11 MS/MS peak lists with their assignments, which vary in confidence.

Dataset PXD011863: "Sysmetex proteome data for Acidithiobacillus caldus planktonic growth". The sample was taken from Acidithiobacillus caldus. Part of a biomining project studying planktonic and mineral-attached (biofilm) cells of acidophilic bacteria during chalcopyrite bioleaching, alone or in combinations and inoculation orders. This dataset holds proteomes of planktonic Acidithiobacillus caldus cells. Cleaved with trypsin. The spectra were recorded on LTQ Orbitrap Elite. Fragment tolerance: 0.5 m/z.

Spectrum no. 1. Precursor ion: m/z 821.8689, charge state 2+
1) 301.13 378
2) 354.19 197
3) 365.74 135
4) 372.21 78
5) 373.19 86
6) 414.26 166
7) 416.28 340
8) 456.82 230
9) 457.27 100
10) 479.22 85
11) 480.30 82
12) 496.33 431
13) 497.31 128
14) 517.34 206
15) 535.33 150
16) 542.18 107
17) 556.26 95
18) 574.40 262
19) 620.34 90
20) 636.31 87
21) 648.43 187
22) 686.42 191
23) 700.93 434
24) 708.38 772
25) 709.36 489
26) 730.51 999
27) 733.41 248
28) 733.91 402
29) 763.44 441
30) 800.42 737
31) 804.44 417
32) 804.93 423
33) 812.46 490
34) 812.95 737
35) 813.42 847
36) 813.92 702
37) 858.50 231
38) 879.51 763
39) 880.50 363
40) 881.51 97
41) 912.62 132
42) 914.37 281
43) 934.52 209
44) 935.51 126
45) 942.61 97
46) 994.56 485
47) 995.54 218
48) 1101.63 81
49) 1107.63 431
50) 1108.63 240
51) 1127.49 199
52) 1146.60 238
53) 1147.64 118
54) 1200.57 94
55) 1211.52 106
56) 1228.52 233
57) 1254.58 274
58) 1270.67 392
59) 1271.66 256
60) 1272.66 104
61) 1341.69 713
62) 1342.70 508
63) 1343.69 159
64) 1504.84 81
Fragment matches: 496.33 y4 | 708.38 y6 | 879.51 y8 | 994.56 y9 | 1107.63 y10 | 1270.67 y11 | 1341.69 y12 | 1504.84 y13 | 301.13 b2 | 372.21 b3 | 535.33 b4 | 648.43 b5 | 763.44 b6 | 934.52 b8 | 1146.60 b10 | 479.22 y4-NH3 | 354.19 b3-H2O | 517.34 b4-H2O | 620.34 a5 | 812.46 parent-H2O++ | 497.31 y4 M+1 | 880.50 y8 M+1 | 935.51 b8 M+1 | 995.54 y9 M+1 | 1108.63 y10 M+1 | 1147.64 b10 M+1 | 1271.66 y11 M+1 | 1342.70 y12 M+1
Best hit: HYAYLDGNPDGTYR with an M+1 precursor
Est. probability: 0.99
Close rivals: n/a
Matched intensity: 46%
Measured neutral mass: 1641.723 Da (M+1 peak)

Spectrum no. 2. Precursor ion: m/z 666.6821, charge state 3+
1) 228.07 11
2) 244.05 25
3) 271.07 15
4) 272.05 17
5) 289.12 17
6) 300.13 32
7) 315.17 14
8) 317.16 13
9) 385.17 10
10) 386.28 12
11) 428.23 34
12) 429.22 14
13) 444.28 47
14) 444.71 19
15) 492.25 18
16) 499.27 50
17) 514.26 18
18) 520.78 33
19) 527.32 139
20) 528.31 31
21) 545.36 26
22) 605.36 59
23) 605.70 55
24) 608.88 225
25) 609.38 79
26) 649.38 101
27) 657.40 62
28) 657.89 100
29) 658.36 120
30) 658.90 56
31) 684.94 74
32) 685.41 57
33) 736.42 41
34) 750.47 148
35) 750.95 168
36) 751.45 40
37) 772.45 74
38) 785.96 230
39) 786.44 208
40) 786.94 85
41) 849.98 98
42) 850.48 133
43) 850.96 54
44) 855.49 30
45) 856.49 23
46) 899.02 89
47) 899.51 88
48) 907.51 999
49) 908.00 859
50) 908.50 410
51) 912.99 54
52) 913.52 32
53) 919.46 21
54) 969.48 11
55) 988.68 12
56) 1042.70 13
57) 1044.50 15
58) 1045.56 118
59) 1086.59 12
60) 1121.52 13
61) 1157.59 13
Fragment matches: 244.05 y2 | 527.32 y5 | 855.49 y8 | 520.78 y10++ | 649.38 y13++ | 684.94 y14++ | 750.47 y15++ | 785.96 y16++ | 849.98 y17++ | 907.51 y18++ | 300.13 b3 | 428.23 b4 | 499.27 b5 | 772.45 b8 | 736.42 b15++ | 609.38 y6-NH3 | 528.31 y5 M+1
Best hit: ALDQAMAASVGKNN(deam)VPVSPK
Est. probability: 0.55
Close rivals: ALDQAMAASVGKN(deam)NVPVSPK 0.40
Measured neutral mass: 1997.024 Da

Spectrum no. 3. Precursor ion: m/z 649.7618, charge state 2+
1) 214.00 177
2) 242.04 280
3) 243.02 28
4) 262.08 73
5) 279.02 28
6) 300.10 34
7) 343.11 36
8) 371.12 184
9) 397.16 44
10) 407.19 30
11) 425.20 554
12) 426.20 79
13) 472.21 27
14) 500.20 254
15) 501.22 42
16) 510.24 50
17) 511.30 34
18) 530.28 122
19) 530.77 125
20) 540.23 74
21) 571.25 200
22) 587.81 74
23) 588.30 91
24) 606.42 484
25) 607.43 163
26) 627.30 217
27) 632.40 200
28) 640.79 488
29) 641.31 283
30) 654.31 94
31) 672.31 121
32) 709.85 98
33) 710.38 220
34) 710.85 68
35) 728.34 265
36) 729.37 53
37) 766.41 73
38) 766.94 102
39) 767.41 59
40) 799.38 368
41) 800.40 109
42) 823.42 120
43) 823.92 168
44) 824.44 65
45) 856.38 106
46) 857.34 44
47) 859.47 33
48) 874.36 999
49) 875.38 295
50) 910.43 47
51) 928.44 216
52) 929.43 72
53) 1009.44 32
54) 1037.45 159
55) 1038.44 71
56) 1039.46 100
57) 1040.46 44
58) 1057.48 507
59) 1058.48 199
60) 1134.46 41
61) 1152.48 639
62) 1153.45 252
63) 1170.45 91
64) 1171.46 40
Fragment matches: 262.08 y2 | 425.20 y3 | 540.23 y4 | 627.30 y5 | 728.34 y6 | 799.38 y7 | 928.44 y8 | 1039.46 y9 | 1170.45 y10 | 371.12 b3 | 500.20 b4 | 571.25 b5 | 672.31 b6 | 874.36 b8 | 1037.45 b9 | 1152.48 b10 | 407.19 y3-H2O | 710.38 y6-H2O | 910.43 y8-H2O | 242.04 b2-H2O | 654.31 b6-H2O | 856.38 b8-H2O | 1134.46 b10-H2O | 343.11 a3 | 472.21 a4 | 1009.44 a9 | 640.79 parent-H2O++ | 426.20 y3 M+1 | 501.22 b4 M+1 | 729.37 y6 M+1 | 800.40 y7 M+1 | 875.38 b8 M+1 | 929.43 y8 M+1 | 1038.44 b9 M+1 | 1040.46 y9 M+1 | 1171.46 y10 M+1
Best hit: QME(-h2o)EATSDYDK
Est. probability: 0.70
Close rivals: n/a
Measured neutral mass: 1297.509 Da

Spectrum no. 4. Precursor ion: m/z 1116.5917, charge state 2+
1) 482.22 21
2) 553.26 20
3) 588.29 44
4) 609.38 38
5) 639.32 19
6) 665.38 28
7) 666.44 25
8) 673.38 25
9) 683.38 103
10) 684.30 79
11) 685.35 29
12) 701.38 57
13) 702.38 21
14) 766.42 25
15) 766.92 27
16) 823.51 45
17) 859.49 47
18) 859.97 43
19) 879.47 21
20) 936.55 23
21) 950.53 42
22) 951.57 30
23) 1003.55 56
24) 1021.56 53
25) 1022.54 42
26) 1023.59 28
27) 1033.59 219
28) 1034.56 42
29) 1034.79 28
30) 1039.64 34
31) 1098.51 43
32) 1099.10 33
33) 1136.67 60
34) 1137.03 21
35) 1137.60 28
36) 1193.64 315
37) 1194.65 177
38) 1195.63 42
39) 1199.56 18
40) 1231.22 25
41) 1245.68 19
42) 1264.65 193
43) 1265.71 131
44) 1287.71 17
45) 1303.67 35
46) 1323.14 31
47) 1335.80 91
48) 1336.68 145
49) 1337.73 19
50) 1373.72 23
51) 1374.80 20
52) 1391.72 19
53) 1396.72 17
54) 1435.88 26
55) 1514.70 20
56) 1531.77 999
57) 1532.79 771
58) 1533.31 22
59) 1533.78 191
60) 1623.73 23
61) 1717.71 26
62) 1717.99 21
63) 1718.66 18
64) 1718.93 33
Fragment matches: 609.38 y5 | 823.51 y7 | 936.55 y8 | 1033.59 y9 | 1136.67 y10 | 1193.64 y11 | 1264.65 y12 | 1335.80 y13 | 1531.77 y15 | 766.42 y15++ | 1717.99 y16 | 859.49 y16++ | 1003.55 y19++ | 701.38 b6 | 1039.64 b10 | 1199.56 b12 | 1623.73 b16 | 683.38 b6-H2O | 879.47 b8-H2O | 950.53 b9-H2O | 1021.56 b10-H2O | 1391.72 b14-H2O | 673.38 a6 | 702.38 b6 M+1 | 1034.56 y9 M+1 | 1194.65 y11 M+1 | 1265.71 y12 M+1 | 1532.79 y15 M+1
Best hit: LINSSWPVAAGCPLTLDIFSK
Est. probability: 0.99
Close rivals: n/a
Matched intensity: 74%
Measured neutral mass: 2231.169 Da

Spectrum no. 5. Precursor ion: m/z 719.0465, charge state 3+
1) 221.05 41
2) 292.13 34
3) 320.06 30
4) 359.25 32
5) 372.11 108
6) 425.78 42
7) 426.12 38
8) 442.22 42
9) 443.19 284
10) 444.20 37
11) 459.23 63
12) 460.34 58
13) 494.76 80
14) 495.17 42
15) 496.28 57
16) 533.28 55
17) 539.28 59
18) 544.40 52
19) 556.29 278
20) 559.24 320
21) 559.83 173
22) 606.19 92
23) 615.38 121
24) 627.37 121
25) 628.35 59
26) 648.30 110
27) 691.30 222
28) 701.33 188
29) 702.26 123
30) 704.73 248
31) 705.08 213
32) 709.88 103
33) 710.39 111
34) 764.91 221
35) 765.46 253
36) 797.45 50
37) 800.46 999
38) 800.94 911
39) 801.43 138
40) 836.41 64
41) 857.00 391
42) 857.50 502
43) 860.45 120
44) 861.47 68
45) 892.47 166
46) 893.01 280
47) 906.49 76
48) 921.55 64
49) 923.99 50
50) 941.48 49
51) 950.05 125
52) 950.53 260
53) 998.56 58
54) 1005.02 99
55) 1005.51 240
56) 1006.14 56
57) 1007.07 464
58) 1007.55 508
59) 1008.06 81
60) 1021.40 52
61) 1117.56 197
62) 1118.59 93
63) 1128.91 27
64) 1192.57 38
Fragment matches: 559.24 y5 | 860.45 y8 | 494.76 y9++ | 544.40 y10++ | 615.38 y12++ | 764.91 y15++ | 800.46 y16++ | 857.00 y17++ | 892.47 y18++ | 950.05 y19++ | 1007.07 y20++ | 372.11 b3 | 443.19 b4 | 556.29 b5 | 627.37 b6 | 797.45 b8 | 648.30 b13++ | 1005.51 b20++ | 442.22 y4-H2O | 426.12 b4-NH3 | 539.28 b5-NH3 | 444.20 b4 M+1 | 628.35 b6 M+1 | 861.47 y8 M+1
Best hit: (carb)-VNDAIAAVEAAVKGEDVEAIK
Est. probability: 0.85
Close rivals: n/a
Matched intensity: 44%
Measured neutral mass: 2154.118 Da

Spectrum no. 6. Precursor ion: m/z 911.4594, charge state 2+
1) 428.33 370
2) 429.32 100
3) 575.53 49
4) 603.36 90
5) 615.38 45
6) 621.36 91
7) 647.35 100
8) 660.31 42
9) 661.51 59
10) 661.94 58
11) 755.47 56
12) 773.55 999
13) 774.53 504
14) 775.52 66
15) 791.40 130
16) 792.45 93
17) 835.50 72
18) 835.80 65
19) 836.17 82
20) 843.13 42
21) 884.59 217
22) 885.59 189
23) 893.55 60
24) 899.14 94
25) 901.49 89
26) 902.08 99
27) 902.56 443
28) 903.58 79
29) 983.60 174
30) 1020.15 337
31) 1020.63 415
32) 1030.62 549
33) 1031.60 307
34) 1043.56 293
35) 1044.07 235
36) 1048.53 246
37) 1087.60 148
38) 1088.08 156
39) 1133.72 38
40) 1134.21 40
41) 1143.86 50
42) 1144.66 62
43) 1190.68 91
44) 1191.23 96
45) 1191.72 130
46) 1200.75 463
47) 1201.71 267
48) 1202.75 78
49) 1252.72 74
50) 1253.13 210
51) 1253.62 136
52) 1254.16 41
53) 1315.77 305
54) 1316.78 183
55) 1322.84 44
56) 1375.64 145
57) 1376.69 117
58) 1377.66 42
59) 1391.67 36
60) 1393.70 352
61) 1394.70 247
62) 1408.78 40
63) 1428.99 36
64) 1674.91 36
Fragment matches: 428.33 y4 | 575.53 y5 | 773.55 y7 | 902.56 y8 | 1030.62 y9 | 1200.75 y11 | 1315.77 y12 | 621.36 b6 | 791.40 b8 | 1048.53 b10 | 1393.70 b13 | 1674.91 b16 | 755.47 y7-H2O | 884.59 y8-H2O | 603.36 b6-H2O | 660.31 b7-H2O | 901.49 b9-H2O | 1375.64 b13-H2O | 902.08 parent-H2O++ | 429.32 y4 M+1 | 774.53 y7 M+1 | 903.58 y8 M+1 | 1031.60 y9 M+1 | 1201.71 y11 M+1 | 1316.78 y12 M+1 | 1394.70 b13 M+1
Best hit: GDGYLDGLQEPTFPALK with an M+1 precursor
Est. probability: 0.99
Close rivals: n/a
Matched intensity: 61%
Measured neutral mass: 1820.904 Da (M+1 peak)

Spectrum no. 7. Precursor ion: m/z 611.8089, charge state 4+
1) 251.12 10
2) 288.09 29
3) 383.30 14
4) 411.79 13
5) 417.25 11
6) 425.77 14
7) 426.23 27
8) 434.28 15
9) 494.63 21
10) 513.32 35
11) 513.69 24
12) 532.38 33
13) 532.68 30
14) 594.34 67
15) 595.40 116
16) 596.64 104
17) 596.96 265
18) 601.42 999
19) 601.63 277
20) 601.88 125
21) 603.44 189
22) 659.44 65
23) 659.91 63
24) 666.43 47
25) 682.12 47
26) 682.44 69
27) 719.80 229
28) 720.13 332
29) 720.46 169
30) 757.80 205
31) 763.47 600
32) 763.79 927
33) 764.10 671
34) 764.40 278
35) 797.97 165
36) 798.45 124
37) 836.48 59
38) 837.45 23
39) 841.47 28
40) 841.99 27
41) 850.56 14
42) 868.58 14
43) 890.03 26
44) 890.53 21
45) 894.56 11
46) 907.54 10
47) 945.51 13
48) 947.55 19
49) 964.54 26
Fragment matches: 595.40 y11++ | 659.44 y12++ | 797.97 y15++ | 841.47 y16++ | 890.03 y17++ | 720.13 y20+++ | 763.79 y21+++ | 288.09 b2 | 666.43 b5 | 763.47 b6 | 964.54 b9
Best hit: (carb)-IMLHQPSGGYQGVAHDIEIHAK
Est. probability: 0.35
Close rivals: n/a
Measured neutral mass: 2443.206 Da

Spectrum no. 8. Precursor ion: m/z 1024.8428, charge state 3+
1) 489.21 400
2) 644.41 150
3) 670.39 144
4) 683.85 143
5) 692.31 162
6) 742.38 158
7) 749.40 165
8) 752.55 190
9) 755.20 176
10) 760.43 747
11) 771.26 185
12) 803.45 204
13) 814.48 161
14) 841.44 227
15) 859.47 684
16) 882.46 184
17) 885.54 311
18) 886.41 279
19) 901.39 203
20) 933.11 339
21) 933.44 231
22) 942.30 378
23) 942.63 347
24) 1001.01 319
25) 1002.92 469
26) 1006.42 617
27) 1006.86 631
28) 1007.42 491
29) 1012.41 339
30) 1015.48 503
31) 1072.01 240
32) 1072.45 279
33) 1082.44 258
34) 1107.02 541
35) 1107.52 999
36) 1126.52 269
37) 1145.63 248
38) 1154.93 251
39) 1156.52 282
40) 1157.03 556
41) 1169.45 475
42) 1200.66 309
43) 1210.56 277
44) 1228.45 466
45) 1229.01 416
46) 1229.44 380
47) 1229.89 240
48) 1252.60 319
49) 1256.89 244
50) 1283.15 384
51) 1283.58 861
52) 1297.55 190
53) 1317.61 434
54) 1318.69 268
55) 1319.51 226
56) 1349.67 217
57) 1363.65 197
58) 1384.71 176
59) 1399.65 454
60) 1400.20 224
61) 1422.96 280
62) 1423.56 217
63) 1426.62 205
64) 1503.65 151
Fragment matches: 489.21 y4 | 760.43 y7 | 859.47 y8 | 1072.45 y10 | 1317.61 y12 | 1082.44 b11 | 1210.56 b12 | 1297.55 b13 | 1107.52 b22++ | 1157.03 b23++ | 1349.67 b27++ | 1399.65 b28++ | 742.38 y7-H2O | 841.44 y8-H2O | 1283.15 b26-H2O++ | 1318.69 y12 M+1
Best hit: GVTPAQVQMGIQSGAEAENMNVVGTLDVQK with an M+1 precursor
Est. probability: 0.85
Close rivals: n/a
Matched intensity: 31%
Measured neutral mass: 3071.507 Da (M+1 peak)

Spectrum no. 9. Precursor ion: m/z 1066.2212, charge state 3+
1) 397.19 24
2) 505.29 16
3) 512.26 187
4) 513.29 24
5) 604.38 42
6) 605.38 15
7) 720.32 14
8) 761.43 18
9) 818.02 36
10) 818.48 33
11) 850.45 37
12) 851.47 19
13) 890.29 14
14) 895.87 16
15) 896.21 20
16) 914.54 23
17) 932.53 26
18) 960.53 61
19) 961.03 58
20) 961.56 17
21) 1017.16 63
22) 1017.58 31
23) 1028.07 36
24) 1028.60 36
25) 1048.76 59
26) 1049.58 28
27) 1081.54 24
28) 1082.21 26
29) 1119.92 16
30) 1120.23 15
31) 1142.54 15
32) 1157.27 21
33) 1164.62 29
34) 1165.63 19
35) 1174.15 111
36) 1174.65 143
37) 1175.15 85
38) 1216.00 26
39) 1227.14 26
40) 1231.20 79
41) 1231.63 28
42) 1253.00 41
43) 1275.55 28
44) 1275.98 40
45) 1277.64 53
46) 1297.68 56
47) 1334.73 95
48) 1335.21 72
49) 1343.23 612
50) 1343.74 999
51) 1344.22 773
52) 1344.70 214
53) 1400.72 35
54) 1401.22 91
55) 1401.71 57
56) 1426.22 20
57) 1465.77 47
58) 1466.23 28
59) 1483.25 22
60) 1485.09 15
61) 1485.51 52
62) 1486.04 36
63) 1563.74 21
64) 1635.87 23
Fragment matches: 505.29 y5 | 604.38 y6 | 818.48 y8 | 818.02 y15++ | 1017.16 y19++ | 1081.54 y20++ | 1174.15 y22++ | 1343.23 y25++ | 1401.22 y26++ | 397.19 b4 | 512.26 b5 | 850.45 b8 | 1164.62 b11 | 1277.64 b12 | 1334.73 b13 | 513.29 b5 M+1 | 605.38 y6 M+1 | 851.47 b8 M+1 | 1165.63 b11 M+1
Best hit: PGLEDPQLGQEIGLDIFNTGQRVDVTGISK
Est. probability: 0.90
Close rivals: n/a
Matched intensity: 30%
Measured neutral mass: 3195.642 Da
Termini: one end was not made by the enzyme

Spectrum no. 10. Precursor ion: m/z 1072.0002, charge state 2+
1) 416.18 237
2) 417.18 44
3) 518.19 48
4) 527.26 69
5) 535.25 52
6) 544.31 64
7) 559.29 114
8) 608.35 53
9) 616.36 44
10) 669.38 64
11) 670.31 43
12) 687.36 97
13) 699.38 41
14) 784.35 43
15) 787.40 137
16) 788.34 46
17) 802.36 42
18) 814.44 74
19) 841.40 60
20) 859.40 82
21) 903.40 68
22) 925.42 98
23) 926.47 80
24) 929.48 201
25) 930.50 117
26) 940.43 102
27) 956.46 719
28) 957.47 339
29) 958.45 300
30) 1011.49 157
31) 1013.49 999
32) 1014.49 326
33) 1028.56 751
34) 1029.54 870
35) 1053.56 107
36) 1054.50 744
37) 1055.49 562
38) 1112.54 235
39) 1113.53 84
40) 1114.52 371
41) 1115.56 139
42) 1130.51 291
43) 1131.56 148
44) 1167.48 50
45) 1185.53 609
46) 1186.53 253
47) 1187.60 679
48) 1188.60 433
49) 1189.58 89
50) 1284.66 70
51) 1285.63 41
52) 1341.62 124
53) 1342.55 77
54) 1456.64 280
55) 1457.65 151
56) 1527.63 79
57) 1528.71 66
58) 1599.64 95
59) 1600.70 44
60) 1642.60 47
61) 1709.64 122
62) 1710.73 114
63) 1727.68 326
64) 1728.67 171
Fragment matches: 416.18 y4 | 544.31 y5 | 787.40 y7 | 1013.49 y9 | 1114.52 y10 | 1185.53 y11 | 1284.66 y12 | 1341.62 y13 | 1456.64 y14 | 1527.63 y15 | 1642.60 y16 | 616.36 b6 | 687.36 b7 | 802.36 b8 | 859.40 b9 | 1029.54 b11 | 1130.51 b12 | 1599.64 b16 | 1727.68 b17 | 527.26 y5-NH3 | 1167.48 y11-H2O | 669.38 b7-H2O | 784.35 b8-H2O | 841.40 b9-H2O | 940.43 b10-H2O | 1011.49 b11-H2O | 1112.54 b12-H2O | 417.18 y4 M+1 | 788.34 y7 M+1 | 1014.49 y9 M+1 | 1115.56 y10 M+1 | 1131.56 b12 M+1 | 1186.53 y11 M+1 | 1285.63 y12 M+1 | 1342.55 y13 M+1 | 1457.65 y14 M+1 | 1528.71 y15 M+1 | 1600.70 b16 M+1 | 1728.67 b17 M+1
Best hit: ALQTSDAN(deam)GVATPEGWQPGDK
Est. probability: 0.99
Close rivals: n/a
Matched intensity: 54%
Measured neutral mass: 2141.986 Da

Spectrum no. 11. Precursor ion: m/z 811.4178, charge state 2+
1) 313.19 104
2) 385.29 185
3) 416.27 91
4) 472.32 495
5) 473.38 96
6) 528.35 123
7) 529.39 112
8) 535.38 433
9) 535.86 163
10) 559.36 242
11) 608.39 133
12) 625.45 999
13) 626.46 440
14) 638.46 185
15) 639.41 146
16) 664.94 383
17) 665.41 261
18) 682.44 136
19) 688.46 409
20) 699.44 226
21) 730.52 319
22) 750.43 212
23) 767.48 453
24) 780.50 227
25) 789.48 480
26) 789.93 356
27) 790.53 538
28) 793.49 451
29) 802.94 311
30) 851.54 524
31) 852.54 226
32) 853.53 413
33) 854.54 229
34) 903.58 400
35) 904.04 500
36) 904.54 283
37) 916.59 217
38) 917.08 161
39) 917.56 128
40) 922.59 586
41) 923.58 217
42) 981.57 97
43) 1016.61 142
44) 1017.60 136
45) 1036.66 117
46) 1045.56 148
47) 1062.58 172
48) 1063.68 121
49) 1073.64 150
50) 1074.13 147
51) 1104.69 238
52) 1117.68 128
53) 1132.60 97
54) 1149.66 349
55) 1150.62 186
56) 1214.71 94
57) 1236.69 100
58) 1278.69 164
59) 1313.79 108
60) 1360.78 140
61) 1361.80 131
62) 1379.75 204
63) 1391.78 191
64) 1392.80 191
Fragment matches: 385.29 y3 | 559.36 y5 | 688.46 y6 | 851.54 y7 | 922.59 y8 | 1149.66 y10 | 1278.69 y11 | 1391.78 y12 | 699.44 b6 | 1062.58 b9 | 1236.69 b11 | 682.44 b6-NH3 | 916.59 b8-NH3 | 1045.56 b9-NH3 | 472.32 y4 or b4 | 1132.60 b10-NH3 or y10-NH3 | 852.54 y7 M+1 | 923.58 y8 M+1 | 1063.68 b9 M+1 | 1150.62 y10 M+1 | 1392.80 y12 M+1
Best hit: TQLENLAYESSPRI with an M+1 precursor
Est. probability: 0.99
Close rivals: n/a
Matched intensity: 32%
Measured neutral mass: 1620.821 Da (M+1 peak)